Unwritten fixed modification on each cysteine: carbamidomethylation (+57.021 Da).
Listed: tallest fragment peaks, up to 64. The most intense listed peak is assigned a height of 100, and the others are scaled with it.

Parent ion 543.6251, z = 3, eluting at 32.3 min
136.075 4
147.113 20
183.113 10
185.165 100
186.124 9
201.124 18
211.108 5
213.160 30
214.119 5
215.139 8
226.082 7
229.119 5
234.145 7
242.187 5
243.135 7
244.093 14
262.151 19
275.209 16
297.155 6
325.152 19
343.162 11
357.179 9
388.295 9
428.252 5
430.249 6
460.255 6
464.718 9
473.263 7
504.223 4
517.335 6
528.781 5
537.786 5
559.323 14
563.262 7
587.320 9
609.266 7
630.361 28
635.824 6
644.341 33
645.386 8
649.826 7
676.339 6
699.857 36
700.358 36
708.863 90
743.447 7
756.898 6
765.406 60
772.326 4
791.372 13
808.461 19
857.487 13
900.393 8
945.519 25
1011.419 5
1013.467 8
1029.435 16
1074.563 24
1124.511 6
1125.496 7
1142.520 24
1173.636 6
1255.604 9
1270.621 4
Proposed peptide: VLENVEHYQELKK
How sure: secure, 99%
Close rivals: none close
Mods: none
Molecular formula: C73H117N19O23
Calculated mass: 1627.8570 Da
Bonds covered: 11 of 12
Protein's organism: Homo sapiens
Order not shown by the fragments: Y8-Q9
Explained peaks: y1 147.113 | y2 275.209 | y3 388.295 | y4 517.335 | y6 808.461 | y7 945.519 | y7++ 473.263 | y8 1074.563 | y8++ 537.786 | y9 1173.636 | y9++ 587.320 | y10++ 644.341 | y11++ 708.863 | y12++ 765.406 | b2 213.160 | y8-H2O++ 528.781 | y10-NH3++ 635.824 | y11-H2O++ 699.857 | y12-NH3++ 756.898 | a2 185.165 | int NV-CO 186.124 | int NV 214.119 | int LE-CO 215.139 | int EN-H2O 226.082 | int LK 242.187 | int LE 243.135 | int EN 244.093 | int LEN 357.179 | immonium Y 136.075 | y11-H2O++ 13C 700.358
Another precursor seems to contribute: EVNLAVQNAK/2 at m/z 543.30, with b2 229.119 | b3 343.162 | y4 460.255 | y5 559.323 | y6 630.361 | y7 743.447 | y8 857.487

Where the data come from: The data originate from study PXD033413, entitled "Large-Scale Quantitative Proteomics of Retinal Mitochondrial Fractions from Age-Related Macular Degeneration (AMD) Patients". The material is from Homo sapiens. Sample conditions: material: retinal pigment epithelium, organelle-enriched fraction; clinical group: early AMD (Minnesota Grading System stage 2). Protein cleavage by trypsin. Source instrument: Orbitrap Fusion Lumos.